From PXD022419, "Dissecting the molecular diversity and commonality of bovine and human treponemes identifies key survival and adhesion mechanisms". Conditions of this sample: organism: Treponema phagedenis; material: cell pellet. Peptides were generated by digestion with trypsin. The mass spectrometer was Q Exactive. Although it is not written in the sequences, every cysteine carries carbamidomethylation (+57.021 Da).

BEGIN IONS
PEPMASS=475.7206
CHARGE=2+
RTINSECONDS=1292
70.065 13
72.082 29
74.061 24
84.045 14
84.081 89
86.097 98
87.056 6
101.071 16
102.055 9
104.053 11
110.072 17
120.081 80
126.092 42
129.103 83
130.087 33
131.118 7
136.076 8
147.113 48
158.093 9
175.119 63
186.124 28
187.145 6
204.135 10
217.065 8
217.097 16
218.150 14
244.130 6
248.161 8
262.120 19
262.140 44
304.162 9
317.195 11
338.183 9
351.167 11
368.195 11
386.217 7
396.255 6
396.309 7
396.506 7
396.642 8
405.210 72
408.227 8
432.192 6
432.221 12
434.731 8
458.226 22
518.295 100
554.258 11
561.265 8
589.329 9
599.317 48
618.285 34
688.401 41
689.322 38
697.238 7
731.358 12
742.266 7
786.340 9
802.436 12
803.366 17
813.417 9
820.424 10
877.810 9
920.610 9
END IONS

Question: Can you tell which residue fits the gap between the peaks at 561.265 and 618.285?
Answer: A gap of 57.020 fits glycine (G), residue mass 57.021.

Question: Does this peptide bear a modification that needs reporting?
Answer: No reportable modification.

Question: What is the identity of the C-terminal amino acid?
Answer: Arginine (R).

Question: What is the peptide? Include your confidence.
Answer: FNAGEDAAR
Assignment confidence: secure, 99%

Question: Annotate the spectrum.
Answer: 175.119 (y1 +R), 317.195 (y3 +AA), 432.221 (y4 +D), 561.265 (y5 +E), 618.285 (y6 +G), 689.322 (y7 +A), 803.366 (y8 +N), 262.120 (b2 +FN), 158.093 (y1-NH3), 786.340 (y8-NH3), 84.045 (immonium E-H2O), 87.056 (immonium N), 102.055 (immonium E), 120.081 (immonium F)

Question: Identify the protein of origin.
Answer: UvrABC system protein C (uvrC, A0A0B7GXD2, Treponema phagedenis), residues 415 to 423.